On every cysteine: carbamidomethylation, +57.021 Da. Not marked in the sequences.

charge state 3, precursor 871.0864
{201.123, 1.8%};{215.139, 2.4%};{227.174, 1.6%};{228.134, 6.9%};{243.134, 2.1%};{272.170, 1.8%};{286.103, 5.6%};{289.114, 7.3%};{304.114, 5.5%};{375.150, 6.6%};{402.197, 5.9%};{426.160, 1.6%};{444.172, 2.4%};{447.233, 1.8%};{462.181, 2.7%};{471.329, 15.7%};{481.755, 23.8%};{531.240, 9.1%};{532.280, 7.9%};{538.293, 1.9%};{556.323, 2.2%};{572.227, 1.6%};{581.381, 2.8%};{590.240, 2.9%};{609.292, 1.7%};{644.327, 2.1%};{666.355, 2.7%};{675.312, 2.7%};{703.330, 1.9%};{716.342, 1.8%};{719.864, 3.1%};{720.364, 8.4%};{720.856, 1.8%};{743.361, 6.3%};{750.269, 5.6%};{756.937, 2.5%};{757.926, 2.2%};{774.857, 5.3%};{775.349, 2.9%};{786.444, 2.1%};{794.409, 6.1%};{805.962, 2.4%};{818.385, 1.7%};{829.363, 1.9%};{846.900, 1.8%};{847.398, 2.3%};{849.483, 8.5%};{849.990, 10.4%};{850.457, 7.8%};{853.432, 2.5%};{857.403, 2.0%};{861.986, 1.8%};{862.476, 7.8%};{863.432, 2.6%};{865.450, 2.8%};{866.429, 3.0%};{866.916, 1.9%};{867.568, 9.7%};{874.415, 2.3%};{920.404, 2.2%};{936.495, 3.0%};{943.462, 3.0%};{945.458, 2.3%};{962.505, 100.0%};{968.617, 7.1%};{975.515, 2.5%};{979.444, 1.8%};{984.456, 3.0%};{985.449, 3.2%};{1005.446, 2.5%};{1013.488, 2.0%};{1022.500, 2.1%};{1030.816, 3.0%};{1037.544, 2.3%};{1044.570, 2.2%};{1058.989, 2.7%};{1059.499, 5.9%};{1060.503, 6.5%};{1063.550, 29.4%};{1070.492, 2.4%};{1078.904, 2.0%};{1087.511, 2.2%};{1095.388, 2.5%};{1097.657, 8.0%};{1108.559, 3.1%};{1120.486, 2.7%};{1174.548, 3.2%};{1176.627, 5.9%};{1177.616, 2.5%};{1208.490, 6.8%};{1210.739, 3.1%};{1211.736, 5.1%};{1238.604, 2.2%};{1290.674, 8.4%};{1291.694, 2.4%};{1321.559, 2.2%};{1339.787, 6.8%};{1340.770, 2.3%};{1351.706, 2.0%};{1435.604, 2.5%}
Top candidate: SSEASQCSGGSGLLNLTPAQQYSLR
Confidence in the match: 99%
Modifications: only the fixed ones; Calculated monoisotopic mass: 2610.2344 Da; Mass error: +1.1 ppm; Share of listed intensity explained: 51%; Cleavages seen: 15 of 24
Annotation: internal-SL (201.123), internal-LT (215.139), internal-LL (227.174), internal-LN (228.134), b3-H2O (286.103), internal-SGGS (289.114), b3 (304.114), b4 (375.150), b5-H2O (444.172), b5 (462.181), y8++ (481.755), y9++ (532.280), y4 (538.293), b6-H2O (572.227), b6 (590.240), y5 (666.355), internal-PAQQYS (675.312), b7 (750.269), y6 (794.409), y16-H2O++ (850.457), y7 (865.450), y8 (962.505), y9 (1063.550), b12 (1095.388), y10 (1176.627), b13 (1208.490), y11 (1290.674), b14 (1321.559), b15 (1435.604)

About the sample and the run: The analysed material came from Homo sapiens. Sample conditions: strain: U2OS; treatment: hydroxyurea; time: 2 h; extract: His10-SUMO-2 conjugate purification (denaturing). Proteolysis: trypsin. Fragmented by HCD.